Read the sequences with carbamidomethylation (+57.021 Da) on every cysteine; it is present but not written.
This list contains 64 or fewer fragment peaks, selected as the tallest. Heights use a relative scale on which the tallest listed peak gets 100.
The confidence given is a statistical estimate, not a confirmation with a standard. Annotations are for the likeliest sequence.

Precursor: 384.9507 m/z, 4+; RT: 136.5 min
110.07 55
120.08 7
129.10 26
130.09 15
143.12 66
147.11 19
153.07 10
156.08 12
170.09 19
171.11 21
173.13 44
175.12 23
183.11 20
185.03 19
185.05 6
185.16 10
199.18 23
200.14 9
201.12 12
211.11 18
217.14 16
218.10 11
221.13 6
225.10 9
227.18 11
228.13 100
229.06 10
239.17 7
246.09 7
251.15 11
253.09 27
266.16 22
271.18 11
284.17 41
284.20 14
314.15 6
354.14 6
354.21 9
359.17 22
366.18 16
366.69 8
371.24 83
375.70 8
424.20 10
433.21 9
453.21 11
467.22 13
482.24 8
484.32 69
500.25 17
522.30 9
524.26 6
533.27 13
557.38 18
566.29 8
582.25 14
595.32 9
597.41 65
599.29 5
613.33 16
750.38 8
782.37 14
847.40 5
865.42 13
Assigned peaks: y1 +K (147.11), y2 +H (284.17), y4 +TD (500.25), y5 +L (613.33), y6 +H (750.38), y6^2+ (375.70), y7 +D (865.42), y7^2+ (433.21), y9^2+ +SI (533.27), b2 +LN (228.13), b3 +M (359.17), y1-18 (129.10), y1-17 (130.09), y2-18 (266.16), y4-18 (482.24), y5-18 (595.32), y6-18^2+ (366.69), y7-18 (847.40), y7-18^2+ (424.20), y9-18^2+ (524.26), b2-17 (211.11), a2 (200.14), int TDH (354.14), int IDH (366.18), int SIDH (453.21), int DHLT (467.22), immonium H (110.07)
Best hit: LNMLSIDHLTDHK (prob. 0.99)
Modifications: none | Calculated monoisotopic mass: 1535.7766 Da | Mass error: -1.9 ppm | Share of listed intensity explained: 41% | Bond coverage: 9 of 12 | Species: Homo sapiens | Precursor neutral mass: 1535.774 Da

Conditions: The sample was sourced from Homo sapiens. The sample: material: high-grade serous ovarian tumour tissue; clinical group: high-grade serous ovarian cancer. The protein sample was treated with trypsin for digestion. Peptides were fragmented with HCD.